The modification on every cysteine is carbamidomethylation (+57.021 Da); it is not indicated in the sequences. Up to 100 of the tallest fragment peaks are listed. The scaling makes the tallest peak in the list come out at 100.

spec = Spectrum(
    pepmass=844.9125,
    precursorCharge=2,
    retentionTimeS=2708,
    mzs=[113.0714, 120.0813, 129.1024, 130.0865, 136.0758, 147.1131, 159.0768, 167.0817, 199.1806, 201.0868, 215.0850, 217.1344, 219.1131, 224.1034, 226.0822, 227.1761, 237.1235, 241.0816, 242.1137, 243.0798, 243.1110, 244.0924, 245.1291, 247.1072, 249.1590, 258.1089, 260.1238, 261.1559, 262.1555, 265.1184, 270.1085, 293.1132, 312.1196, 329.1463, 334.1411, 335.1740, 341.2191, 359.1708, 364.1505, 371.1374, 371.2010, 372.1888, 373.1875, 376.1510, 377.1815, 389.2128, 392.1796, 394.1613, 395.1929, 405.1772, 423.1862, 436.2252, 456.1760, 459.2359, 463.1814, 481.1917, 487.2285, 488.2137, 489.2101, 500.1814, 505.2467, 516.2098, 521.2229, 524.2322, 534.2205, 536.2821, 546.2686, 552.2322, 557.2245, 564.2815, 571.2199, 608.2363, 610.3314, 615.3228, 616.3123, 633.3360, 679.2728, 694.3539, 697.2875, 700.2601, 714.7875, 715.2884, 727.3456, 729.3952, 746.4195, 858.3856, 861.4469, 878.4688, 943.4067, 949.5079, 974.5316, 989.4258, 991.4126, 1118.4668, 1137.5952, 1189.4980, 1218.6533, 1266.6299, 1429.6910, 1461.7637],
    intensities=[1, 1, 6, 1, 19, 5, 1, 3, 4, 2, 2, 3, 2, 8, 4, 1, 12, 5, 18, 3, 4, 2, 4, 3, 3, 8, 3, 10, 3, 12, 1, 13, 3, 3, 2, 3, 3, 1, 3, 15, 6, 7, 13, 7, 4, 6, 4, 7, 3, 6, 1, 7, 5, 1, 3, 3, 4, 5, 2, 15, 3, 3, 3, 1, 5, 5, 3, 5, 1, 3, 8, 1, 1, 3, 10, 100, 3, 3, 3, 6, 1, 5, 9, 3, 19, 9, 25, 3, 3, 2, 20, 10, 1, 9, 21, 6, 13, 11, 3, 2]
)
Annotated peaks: y1+ +K (147.1131), y2+ +N (261.1559), y3+ +Q (389.2128), y4+ +F (536.2821), y5+ +P (633.3360), y6+ +I (746.4195), y7+ +D (861.4469), y8+ +I (974.5316), y9+ +Y (1137.5952), y10+ +E (1266.6299), y11+ +Y (1429.6910), b2+ +AS (159.0768), b3+ +T (260.1238), b4+ +Y (423.1862), b5+ +E (552.2322), b6+ +Y (715.2884), b8+ +ID (943.4067), y1-H2O+ (129.1024), y1-NH3+ (130.0865), y3-H2O+ (371.2010), y3-NH3+ (372.1888), y5-NH3+ (616.3123), y6-NH3+ (729.3952), b3-H2O+ (242.1137), b4-H2O+ (405.1772), b5-H2O+ (534.2205), b6-H2O+ (697.2875), a4+ (395.1929), a5+ (524.2322), int(PF-CO) (217.1344), int(TY-CO) (237.1235), int(QN) (243.1110), int(PF) (245.1291), int(TY-H2O) (247.1072), int(TY) (265.1184), int(YE) (293.1132), int(PFQ) (373.1875), int(TYE-H2O) (376.1510), int(YID) (392.1796), int(TYE) (394.1613), int(YEY) (456.1760), int(STYE) (481.1917), int(PFQN) (487.2285), int(EYID) (521.2229), int(TYEY) (557.2245), F immonium (120.0813), Y immonium (136.0758)
Candidate peptides:
#1 ASTYEYIDIPFQNK | 99%
PTMs: none | Molecular formula: C78H113N17O25 | Backbone bonds with an ion: 12 of 13 | Protein's organism: Homo sapiens | Observed mass: 1687.810 Da

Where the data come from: The specimen is from Homo sapiens. Fragmentation was done with HCD.